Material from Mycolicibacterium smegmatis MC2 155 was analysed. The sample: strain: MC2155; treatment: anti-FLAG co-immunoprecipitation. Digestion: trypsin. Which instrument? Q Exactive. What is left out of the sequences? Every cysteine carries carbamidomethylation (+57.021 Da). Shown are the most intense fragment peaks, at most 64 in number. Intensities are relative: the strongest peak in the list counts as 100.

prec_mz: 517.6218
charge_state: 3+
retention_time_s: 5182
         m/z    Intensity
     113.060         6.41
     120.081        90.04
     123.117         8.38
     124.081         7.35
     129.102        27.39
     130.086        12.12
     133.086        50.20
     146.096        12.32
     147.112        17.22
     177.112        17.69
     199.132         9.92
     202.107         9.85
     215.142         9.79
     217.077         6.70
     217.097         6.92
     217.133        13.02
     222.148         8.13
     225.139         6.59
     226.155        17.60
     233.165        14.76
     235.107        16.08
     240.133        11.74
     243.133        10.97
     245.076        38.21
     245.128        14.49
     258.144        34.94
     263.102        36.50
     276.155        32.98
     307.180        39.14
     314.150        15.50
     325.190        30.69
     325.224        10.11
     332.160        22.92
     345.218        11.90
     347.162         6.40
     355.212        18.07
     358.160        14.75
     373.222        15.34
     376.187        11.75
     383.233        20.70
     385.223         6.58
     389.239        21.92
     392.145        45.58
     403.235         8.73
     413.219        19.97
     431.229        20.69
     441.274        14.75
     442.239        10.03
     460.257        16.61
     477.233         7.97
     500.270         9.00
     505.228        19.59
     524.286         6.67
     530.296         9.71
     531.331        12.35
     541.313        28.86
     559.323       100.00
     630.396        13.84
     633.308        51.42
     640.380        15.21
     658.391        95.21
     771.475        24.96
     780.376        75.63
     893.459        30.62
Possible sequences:
- KPFSVVLFDEIEK (confident)
Chemical formula: C74H115N15O21
Calculated monoisotopic mass: 1549.8392 Da
Protein match: ATP-dependent Clp protease ATP-binding subunit ClpC1 (clpC1, A0R574)
Location: 617-629
Protein's organism: Mycolicibacterium smegmatis
Stretches of unproven order: K1-P2, D9-E10
Annotated peaks: F immonium = 120.081, y1-18 = 129.102, y1-17 = 130.086, y1 = 147.112, internal FS-18 = 217.097, internal PF-28 = 217.133, b2 = 226.155, internal FS = 235.107, internal EI = 243.133, internal DE = 245.076, internal PF = 245.128, y2-18 = 258.144, internal FD = 263.102, y2 = 276.155, internal PFS-18 = 314.150, internal PFS = 332.160, b3-18 = 355.212, internal DEI = 358.160, b3 = 373.222, internal LFD = 376.187, y3 = 389.239, internal FDE = 392.145, internal PFSV = 431.229, b4-18 = 442.239, b4 = 460.257, y4-18 = 500.270, internal LFDE = 505.228, internal PFSVV = 530.296, a5 = 531.331, b5-18 = 541.313, b5 = 559.323, a6 = 630.396, y5 = 633.308, b6-18 = 640.380, b6 = 658.391, b7 = 771.475, y6 = 780.376, y7 = 893.459